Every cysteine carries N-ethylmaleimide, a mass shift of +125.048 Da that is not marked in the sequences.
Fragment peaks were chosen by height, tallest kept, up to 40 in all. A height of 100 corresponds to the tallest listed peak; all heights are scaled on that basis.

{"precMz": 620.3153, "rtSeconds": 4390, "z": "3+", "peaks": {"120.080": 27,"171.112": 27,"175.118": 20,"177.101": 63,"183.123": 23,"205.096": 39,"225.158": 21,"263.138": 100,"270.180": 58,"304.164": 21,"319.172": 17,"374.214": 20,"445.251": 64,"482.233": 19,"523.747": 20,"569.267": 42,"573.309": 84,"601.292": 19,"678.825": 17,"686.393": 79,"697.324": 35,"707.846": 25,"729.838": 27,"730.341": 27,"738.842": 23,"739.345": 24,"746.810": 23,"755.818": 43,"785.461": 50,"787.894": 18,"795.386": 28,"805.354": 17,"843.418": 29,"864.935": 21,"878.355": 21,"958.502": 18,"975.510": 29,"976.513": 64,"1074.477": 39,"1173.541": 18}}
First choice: IGVIGGDGVGPVVLQAAQR with an iron(III) ion in place of three protons (+52.911 Da); the site is not settled - 90%
Observed mass: 1857.924 Da
Matched peaks: 171.112 b2; 175.118 y1; 270.180 b3; 374.214 y3; 445.251 y4; 573.309 y5; 686.393 y6; 729.838 y15-H2O^2; 730.341 y15-H2O^2 isotope; 738.842 y15^2; 739.345 y15^2 isotope; 785.461 y7; 795.386 y16^2; 878.355 b10; 1074.477 b12; 1173.541 b13

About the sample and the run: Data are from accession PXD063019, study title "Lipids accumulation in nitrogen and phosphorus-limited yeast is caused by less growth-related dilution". Species in the dataset: Yarrowia lipolytica and Rhodotorula toruloides. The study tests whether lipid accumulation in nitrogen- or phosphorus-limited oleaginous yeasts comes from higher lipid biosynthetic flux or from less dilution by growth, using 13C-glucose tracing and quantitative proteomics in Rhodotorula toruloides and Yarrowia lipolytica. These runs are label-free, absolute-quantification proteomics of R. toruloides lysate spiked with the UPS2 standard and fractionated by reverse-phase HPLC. The sample: strain: IFO0880; material: cells; method: label-free data-dependent acquisition, Orbitrap Fusion Lumos. The digestion used trypsin. These are HCD spectra.